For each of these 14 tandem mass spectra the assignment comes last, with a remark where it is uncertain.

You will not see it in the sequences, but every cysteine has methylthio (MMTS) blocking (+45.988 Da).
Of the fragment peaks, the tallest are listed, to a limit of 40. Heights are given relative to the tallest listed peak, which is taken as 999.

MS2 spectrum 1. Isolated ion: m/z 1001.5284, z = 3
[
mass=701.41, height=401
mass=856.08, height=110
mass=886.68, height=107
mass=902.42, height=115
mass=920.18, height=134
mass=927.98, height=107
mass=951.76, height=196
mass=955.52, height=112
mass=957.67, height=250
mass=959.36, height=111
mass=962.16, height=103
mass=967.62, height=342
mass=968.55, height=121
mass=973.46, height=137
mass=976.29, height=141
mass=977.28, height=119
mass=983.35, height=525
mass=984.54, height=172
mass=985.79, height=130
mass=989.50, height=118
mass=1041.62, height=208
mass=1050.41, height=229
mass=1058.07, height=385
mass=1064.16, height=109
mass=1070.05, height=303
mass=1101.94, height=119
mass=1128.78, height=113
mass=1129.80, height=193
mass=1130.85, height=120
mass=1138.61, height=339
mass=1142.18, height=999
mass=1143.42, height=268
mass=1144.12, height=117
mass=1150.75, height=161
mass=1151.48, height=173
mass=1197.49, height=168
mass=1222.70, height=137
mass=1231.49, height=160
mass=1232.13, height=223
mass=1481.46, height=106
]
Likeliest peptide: IVDLVWPQDTTELVQTLYSVPDLNSR isolated at M+1
Estimated probability: 0.60
Peak annotations: 701.41 = y6, 1050.41 = y9, 1138.61 = y20^2+, 951.76 = b8, 920.18 = b16^2+, 1058.07 = b18^2+, 1101.94 = b19^2+, 1151.48 = b20^2+, 1129.80 = y20-18^2+, 967.62 = b17-18^2+, 1142.18 = b20-18^2+

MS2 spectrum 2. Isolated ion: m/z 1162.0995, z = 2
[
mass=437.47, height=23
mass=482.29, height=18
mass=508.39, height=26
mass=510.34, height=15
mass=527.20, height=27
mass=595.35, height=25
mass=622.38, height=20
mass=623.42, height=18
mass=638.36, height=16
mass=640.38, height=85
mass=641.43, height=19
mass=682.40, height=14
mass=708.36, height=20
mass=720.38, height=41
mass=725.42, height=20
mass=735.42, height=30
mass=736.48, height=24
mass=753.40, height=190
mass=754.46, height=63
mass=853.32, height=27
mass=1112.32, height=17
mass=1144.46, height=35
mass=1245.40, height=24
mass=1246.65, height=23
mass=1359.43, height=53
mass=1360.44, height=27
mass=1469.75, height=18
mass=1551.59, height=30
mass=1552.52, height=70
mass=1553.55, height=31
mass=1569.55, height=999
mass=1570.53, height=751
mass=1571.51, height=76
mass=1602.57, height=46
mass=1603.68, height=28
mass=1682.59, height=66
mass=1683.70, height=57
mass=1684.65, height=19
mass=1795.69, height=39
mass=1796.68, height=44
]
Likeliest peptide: LADQVLIPLNTYQSQFNETK isolated at M+1
Estimated probability: 0.85
PTMs: none
Formula: C104H164N26O34
Calculated mass: 2321.1903 Da
Peak annotations: 853.32 = y7, 1144.46 = y9, 1245.40 = y10, 1359.43 = y11, 1569.55 = y13, 1682.59 = y14, 1795.69 = y15, 527.20 = b5, 640.38 = b6, 753.40 = b7, 1469.75 = b13, 1551.59 = y13-18, 1552.52 = y13-17, 735.42 = b7-18, 641.43 = b6 isotope, 754.46 = b7 isotope, 1360.44 = y11 isotope, 1553.55 = y13-17 isotope, 1570.53 = y13 isotope, 1683.70 = y14 isotope, 1796.68 = y15 isotope

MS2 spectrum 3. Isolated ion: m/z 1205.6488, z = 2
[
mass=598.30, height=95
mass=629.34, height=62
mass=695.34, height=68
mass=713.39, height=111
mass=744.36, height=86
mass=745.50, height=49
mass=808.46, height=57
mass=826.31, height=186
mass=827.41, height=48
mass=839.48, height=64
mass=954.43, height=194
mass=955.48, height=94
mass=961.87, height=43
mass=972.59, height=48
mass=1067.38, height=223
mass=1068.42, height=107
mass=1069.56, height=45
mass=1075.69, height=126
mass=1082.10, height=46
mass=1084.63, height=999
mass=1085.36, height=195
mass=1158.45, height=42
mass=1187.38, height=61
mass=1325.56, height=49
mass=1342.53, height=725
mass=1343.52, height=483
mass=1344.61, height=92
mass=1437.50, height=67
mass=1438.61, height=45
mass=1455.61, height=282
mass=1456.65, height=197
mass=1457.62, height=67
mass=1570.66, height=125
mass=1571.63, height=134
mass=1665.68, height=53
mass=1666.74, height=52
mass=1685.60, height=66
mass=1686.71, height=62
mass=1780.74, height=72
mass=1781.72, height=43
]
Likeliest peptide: LKPGQSIDDIPSSVLDDAAQLVK isolated at M+1
Estimated probability: 0.99
PTMs: none
Formula: C105H177N27O37
Calculated mass: 2408.2799 Da
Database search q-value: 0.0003
Peak annotations: 629.34 = y6, 744.36 = y7, 972.59 = y9, 1158.45 = y11, 1342.53 = y13, 1455.61 = y14, 1570.66 = y15, 1685.60 = y16, 1084.63 = y21^2+, 839.48 = b8, 954.43 = b9, 1067.38 = b10, 1665.68 = b16, 961.87 = b19^2+, 1325.56 = y13-17, 745.50 = y7 isotope, 955.48 = b9 isotope, 1068.42 = b10 isotope, 1343.52 = y13 isotope, 1456.65 = y14 isotope, 1571.63 = y15 isotope, 1666.74 = b16 isotope, 1686.71 = y16 isotope

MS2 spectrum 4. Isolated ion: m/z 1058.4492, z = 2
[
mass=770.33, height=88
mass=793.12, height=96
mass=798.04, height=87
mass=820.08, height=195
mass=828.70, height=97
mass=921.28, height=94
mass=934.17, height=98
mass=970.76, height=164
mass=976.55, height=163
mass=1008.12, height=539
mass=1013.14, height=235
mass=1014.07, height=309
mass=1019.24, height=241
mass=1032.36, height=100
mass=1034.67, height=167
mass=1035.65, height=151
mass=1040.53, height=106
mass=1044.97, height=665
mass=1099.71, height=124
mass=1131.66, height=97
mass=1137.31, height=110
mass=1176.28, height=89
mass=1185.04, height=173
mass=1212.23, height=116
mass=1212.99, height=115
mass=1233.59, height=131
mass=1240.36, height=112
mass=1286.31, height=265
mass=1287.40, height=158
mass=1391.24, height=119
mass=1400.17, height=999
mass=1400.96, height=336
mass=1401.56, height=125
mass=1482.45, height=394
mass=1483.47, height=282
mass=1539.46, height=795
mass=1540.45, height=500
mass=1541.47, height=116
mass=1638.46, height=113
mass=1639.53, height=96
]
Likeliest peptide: LCDVVGPVCESGDFLAQDR isolated at M+1
Estimated probability: 0.90
PTMs: only the fixed ones
Formula: C87H139N23O30S4
Calculated mass: 2113.8941 Da
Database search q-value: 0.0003
Peak annotations: 921.28 = y8, 1008.12 = y9, 1137.31 = y10, 1286.31 = y11, 1482.45 = y13, 1539.46 = y14, 770.33 = y14^2+, 1638.46 = y15, 1176.28 = b11-18, 1287.40 = y11 isotope, 1483.47 = y13 isotope, 1540.45 = y14 isotope, 1639.53 = y15 isotope

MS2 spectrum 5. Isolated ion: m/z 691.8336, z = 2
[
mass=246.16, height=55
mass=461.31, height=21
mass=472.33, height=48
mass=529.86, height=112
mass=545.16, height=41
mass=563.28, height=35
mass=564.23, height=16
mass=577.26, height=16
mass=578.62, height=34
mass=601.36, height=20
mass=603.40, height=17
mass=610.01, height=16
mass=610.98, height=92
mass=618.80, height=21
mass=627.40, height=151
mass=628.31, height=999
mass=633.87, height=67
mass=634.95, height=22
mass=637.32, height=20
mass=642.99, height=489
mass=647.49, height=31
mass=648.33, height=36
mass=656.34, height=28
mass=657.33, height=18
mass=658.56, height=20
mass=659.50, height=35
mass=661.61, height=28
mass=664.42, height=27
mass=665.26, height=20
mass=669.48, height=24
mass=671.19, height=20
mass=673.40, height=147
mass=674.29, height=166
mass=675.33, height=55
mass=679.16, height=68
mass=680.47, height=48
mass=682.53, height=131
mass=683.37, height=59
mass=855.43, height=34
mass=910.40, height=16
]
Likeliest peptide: RSLDETSASNSSK isolated at M+1
Estimated probability: 0.40
Peak annotations: 680.47 = y7, 472.33 = b4, 601.36 = b5, 674.29 = a6, 682.53 = prec-18^2+

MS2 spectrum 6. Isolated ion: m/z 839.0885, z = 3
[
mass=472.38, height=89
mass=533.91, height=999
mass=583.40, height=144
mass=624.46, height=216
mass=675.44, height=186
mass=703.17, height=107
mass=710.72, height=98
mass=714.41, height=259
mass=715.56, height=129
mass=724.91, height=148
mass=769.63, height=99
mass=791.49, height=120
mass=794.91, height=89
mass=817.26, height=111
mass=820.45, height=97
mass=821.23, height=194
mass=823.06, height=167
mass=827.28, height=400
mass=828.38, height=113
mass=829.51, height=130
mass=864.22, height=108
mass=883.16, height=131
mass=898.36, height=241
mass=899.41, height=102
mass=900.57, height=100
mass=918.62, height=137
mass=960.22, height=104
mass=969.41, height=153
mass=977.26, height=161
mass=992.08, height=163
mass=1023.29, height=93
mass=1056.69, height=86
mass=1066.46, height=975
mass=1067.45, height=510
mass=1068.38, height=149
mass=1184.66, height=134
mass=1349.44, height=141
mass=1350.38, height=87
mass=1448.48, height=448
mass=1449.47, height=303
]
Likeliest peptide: AAMEEFANIKDEVPAALMDAHIK isolated at M+1
Estimated probability: 0.99
PTMs: none
Formula: C110H176N28O35S2
Calculated mass: 2513.2294 Da
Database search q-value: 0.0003
Peak annotations: 714.41 = y6, 827.28 = y7, 898.36 = y8, 969.41 = y9, 1066.46 = y10, 533.91 = y10^2+, 769.63 = y14^2+, 883.16 = y16^2+, 918.62 = y17^2+, 992.08 = y18^2+, 1056.69 = y19^2+, 791.49 = y21^3+, 864.22 = b8, 977.26 = b9, 1349.44 = b12, 675.44 = b12^2+, 1448.48 = b13, 724.91 = b13^2+, 1184.66 = b22^2+, 960.22 = b9-17, 583.40 = y11^2+ or y5, 715.56 = y6 isotope, 828.38 = y7 isotope, 899.41 = y8 isotope, 1067.45 = y10 isotope, 1350.38 = b12 isotope, 1449.47 = b13 isotope

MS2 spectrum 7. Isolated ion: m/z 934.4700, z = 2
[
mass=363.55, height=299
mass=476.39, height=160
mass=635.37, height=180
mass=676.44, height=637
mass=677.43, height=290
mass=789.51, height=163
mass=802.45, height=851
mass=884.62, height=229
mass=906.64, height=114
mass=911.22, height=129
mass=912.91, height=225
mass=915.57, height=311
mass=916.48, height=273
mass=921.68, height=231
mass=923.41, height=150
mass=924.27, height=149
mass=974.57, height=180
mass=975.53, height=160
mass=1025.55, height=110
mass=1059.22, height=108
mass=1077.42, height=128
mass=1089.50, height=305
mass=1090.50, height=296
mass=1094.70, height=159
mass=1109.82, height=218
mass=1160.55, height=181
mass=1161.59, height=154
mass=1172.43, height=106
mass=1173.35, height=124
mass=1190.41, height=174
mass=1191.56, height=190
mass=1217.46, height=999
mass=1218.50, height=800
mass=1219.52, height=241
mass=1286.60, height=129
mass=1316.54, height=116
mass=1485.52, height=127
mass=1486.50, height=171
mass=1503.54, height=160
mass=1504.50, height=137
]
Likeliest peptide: EAICSVGADNAISLISTR isolated at M+2
Estimated probability: 0.99
PTMs: only the fixed ones
Formula: C76H132N22O28S2
Calculated mass: 1864.9023 Da
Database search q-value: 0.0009
Peak annotations: 476.39 = y4, 676.44 = y6, 789.51 = y7, 974.57 = y9, 1089.50 = y10, 1160.55 = y11, 1217.46 = y12, 1316.54 = y13, 1077.42 = b11, 1190.41 = b12, 1503.54 = b15, 1172.43 = b12-18, 1173.35 = b12-17, 677.43 = y6 isotope, 1161.59 = y11 isotope, 1218.50 = y12 isotope, 1504.50 = b15 isotope

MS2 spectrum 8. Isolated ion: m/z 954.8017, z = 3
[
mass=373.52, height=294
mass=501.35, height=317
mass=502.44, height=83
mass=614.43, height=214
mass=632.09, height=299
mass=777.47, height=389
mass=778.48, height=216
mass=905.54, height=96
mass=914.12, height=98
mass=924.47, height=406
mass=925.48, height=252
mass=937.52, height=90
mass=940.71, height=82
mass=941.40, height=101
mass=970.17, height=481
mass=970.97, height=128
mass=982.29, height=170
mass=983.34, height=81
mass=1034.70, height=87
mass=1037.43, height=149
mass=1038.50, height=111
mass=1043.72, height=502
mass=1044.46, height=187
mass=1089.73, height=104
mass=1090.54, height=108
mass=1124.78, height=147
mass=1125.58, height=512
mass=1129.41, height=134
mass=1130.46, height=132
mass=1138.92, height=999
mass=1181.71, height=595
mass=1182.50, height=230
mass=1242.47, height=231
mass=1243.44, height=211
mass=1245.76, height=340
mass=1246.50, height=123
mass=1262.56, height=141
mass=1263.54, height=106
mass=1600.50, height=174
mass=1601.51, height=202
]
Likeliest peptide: FIN[Deamidated]GAVDTYFIDENPQLFYLQPTR
Estimated probability: 0.80
Peak annotations: 501.35 = y4, 614.43 = y5, 777.47 = y6, 924.47 = y7, 1037.43 = y8, 1262.56 = y10, 632.09 = y10^2+, 941.40 = y15^2+, 982.29 = b9, 1129.41 = b10, 1242.47 = b11, 1600.50 = b14, 970.17 = b17^2+, 1043.72 = b18^2+, 1124.78 = b19^2+, 1181.71 = b20^2+, 1245.76 = b21^2+, 502.44 = y4 isotope, 778.48 = y6 isotope, 925.48 = y7 isotope, 983.34 = b9 isotope, 1038.50 = y8 isotope, 1243.44 = b11 isotope, 1263.54 = y10 isotope, 1601.51 = b14 isotope

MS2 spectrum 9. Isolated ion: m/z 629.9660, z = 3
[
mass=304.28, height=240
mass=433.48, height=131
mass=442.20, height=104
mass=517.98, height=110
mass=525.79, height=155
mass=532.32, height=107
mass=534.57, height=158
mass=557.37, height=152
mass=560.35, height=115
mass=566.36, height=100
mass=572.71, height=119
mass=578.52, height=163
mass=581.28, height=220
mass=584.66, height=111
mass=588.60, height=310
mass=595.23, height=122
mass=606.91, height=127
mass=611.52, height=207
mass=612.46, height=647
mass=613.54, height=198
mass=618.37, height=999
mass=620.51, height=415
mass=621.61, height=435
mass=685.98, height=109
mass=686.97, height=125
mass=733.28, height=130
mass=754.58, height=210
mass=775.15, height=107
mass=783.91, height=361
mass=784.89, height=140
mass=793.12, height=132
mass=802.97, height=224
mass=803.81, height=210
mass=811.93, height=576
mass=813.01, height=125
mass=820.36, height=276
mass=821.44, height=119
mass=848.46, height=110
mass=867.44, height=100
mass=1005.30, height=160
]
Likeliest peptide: HKN[Deamidated]HNHNNASATKEER
Estimated probability: 0.65
Not ruled out: HKNHN[Deamidated]HNNASATKEER - 0.25; HKNHNHN[Deamidated]NASATKEER - 0.10
Peak annotations, taking the likeliest candidate: 304.28 = y2, 733.28 = y6, 820.36 = y7, 1005.30 = y9, 560.35 = y10^2+, 685.98 = y12^2+, 754.58 = y13^2+, 811.93 = y14^2+, 442.20 = b7^2+, 534.57 = b9^2+, 793.12 = b14^2+, 525.79 = b9-18^2+, 783.91 = b14-18^2+, 848.46 = b15-18^2+, 578.52 = b10^2+ or y15-18^3+, 821.44 = y7 isotope

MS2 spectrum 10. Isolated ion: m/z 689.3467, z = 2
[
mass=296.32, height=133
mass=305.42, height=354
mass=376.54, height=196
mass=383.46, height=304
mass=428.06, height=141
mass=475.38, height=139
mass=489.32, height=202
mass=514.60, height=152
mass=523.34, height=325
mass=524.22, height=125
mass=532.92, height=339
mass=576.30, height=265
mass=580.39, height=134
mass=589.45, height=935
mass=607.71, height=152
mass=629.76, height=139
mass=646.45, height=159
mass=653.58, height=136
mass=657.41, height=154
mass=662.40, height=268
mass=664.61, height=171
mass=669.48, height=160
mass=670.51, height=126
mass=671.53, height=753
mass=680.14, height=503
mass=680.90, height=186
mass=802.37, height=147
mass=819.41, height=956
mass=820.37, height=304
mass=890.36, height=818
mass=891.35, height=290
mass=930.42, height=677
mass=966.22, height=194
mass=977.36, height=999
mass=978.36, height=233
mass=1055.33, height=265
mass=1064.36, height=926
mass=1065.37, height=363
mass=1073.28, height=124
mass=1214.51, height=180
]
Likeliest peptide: EALSSAQN[Deamidated]SLASAK
Estimated probability: 0.75
Not ruled out: EALSSAQ[Deamidated]NSLASAK - 0.25
Peak annotations, taking the likeliest candidate: 305.42 = y3, 489.32 = y5, 576.30 = y6, 819.41 = y8, 890.36 = y9, 977.36 = y10, 1064.36 = y11, 532.92 = y11^2+, 589.45 = y12^2+, 802.37 = b8, 1073.28 = b11, 580.39 = y12-18^2+, 296.32 = b3-18, 1214.51 = b13-17, 680.14 = prec-18^2+, 820.37 = y8 isotope, 891.35 = y9 isotope, 978.36 = y10 isotope, 1065.37 = y11 isotope

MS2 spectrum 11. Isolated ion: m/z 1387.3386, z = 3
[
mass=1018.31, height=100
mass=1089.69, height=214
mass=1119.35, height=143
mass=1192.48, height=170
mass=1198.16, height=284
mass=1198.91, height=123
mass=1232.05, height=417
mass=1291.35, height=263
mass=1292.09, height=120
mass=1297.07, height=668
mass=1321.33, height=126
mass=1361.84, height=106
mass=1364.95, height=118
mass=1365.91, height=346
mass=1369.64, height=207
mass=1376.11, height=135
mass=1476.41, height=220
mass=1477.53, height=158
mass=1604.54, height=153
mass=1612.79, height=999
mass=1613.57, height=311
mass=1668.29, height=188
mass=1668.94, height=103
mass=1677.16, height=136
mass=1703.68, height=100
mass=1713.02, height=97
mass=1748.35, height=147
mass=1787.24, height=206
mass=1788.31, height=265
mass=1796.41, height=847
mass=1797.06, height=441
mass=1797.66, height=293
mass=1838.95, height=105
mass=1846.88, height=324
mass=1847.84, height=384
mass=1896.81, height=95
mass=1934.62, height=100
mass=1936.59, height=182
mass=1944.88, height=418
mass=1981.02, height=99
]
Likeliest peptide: QAAPVTPAAQPQAQAPVQNIKDENNTPMETGQEGEEGGKK isolated at M+1
Estimated probability: 0.55
Not ruled out: QAAPVTPAAQ[Deamidated]PQAQAPVQNIKDENNTPMETGQEGEEGGKK - 0.10; Q[Deamidated]AAPVTPAAQPQAQAPVQNIKDENNTPMETGQEGEEGGKK - 0.05
Peak annotations, taking the likeliest candidate: 1018.31 = y10, 1119.35 = y11, 1476.41 = y14, 1934.62 = y18, 1089.69 = y20^2+, 1364.95 = y25^2+, 1612.79 = y30^2+, 1677.16 = y31^2+, 1796.41 = y34^2+, 1198.16 = y34^3+, 1846.88 = y35^2+, 1896.81 = y36^2+, 1944.88 = y37^2+, 1297.07 = y37^3+, 1292.09 = b25^2+, 1787.24 = y34-18^2+, 1477.53 = y14 isotope

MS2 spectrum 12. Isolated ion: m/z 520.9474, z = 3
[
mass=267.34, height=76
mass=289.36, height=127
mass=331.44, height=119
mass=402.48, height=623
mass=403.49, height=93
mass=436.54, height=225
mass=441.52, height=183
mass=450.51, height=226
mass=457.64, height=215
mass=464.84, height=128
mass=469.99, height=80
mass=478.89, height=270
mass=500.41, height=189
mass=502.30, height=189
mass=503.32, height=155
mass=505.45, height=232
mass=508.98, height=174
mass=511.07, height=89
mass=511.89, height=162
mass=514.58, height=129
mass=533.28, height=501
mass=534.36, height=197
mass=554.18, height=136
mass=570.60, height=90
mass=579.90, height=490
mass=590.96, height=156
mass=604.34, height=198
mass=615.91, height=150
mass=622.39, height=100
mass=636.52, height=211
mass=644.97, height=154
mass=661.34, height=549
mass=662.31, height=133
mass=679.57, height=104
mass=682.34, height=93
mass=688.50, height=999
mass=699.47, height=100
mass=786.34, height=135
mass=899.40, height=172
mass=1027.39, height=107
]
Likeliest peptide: ALGDKVDSLGAMINR isolated at M+1
Estimated probability: 0.99
PTMs: none
Formula: C65H114N20O22S
Calculated mass: 1558.8137 Da
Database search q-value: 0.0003
Peak annotations: 533.28 = y4, 267.34 = y4^2+, 604.34 = y5, 661.34 = y6, 688.50 = y13^2+, 699.47 = b7, 786.34 = b8, 899.40 = b9, 450.51 = b9^2+, 478.89 = b10^2+, 1027.39 = b11, 579.90 = b12^2+, 636.52 = b13^2+, 682.34 = b7-17, 469.99 = b10-18^2+, 505.45 = b11-18^2+, 534.36 = y4 isotope, 662.31 = y6 isotope

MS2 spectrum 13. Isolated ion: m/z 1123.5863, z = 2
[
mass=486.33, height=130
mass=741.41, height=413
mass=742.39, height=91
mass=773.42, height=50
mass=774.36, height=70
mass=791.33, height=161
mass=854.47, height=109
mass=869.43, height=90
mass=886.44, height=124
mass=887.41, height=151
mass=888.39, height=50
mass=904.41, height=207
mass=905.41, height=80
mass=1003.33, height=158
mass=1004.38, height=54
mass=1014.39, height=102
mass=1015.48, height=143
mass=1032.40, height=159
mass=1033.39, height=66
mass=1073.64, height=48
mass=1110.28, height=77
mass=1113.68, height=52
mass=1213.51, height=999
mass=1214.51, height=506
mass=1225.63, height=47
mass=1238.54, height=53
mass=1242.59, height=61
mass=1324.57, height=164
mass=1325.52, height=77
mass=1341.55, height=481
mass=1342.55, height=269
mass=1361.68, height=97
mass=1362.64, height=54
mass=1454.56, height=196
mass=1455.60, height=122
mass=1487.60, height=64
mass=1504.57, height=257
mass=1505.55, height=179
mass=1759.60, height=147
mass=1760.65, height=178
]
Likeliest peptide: DVTFTNLIQPICLPSAPEIK isolated at M+1
Estimated probability: 0.90
PTMs: only the fixed ones
Formula: C101H165N23O30S2
Calculated mass: 2244.1534 Da
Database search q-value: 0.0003
Peak annotations: 486.33 = y4, 741.41 = y7, 854.47 = y8, 1003.33 = y9, 1213.51 = y11, 1341.55 = y12, 1454.56 = y13, 791.33 = b7, 904.41 = b8, 1032.40 = b9, 1242.59 = b11, 1504.57 = b13, 1759.60 = b16, 1324.57 = y12-17, 773.42 = b7-18, 774.36 = b7-17, 886.44 = b8-18, 887.41 = b8-17, 1014.39 = b9-18, 1015.48 = b9-17, 1225.63 = b11-17, 1487.60 = b13-17, 742.39 = y7 isotope, 888.39 = b8-17 isotope, 905.41 = b8 isotope, 1033.39 = b9 isotope, 1214.51 = y11 isotope, 1325.52 = y12-17 isotope, 1342.55 = y12 isotope, 1455.60 = y13 isotope, 1505.55 = b13 isotope, 1760.65 = b16 isotope

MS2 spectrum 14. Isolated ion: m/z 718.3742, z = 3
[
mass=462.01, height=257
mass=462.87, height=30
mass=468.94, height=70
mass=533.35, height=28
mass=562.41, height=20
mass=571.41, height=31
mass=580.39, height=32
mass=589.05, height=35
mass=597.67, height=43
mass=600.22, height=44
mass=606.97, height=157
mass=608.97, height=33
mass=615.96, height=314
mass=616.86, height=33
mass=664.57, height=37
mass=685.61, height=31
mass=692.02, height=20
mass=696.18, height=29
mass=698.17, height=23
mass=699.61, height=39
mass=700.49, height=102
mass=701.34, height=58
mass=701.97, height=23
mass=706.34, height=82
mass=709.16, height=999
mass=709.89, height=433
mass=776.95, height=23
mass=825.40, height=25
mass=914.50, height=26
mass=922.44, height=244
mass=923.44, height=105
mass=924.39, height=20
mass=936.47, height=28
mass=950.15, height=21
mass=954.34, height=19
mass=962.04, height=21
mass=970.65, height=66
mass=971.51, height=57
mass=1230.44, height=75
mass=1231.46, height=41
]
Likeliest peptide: RPGPPASGPGPSTAPPQPTVAGR isolated at M+1
Estimated probability: 0.55
Peak annotations: 600.22 = y6, 922.44 = y9, 462.01 = y9^2+, 950.15 = y21^2+, 580.39 = b13^2+, 1230.44 = b14, 615.96 = b14^2+, 776.95 = b17^2+, 954.34 = b11-17, 606.97 = b14-18^2+, 923.44 = y9 isotope, 1231.46 = b14 isotope

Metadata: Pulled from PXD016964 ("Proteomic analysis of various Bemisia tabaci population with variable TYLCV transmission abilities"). The sample analysed here came from Bemisia tabaci. Experimental condition: material: whole adult insects; medium: cotton seedlings. Proteolysis was carried out with trypsin. Acquisition was done on LTQ Orbitrap Velos. Fragments were measured at unit resolution, so match them within 0.5 m/z.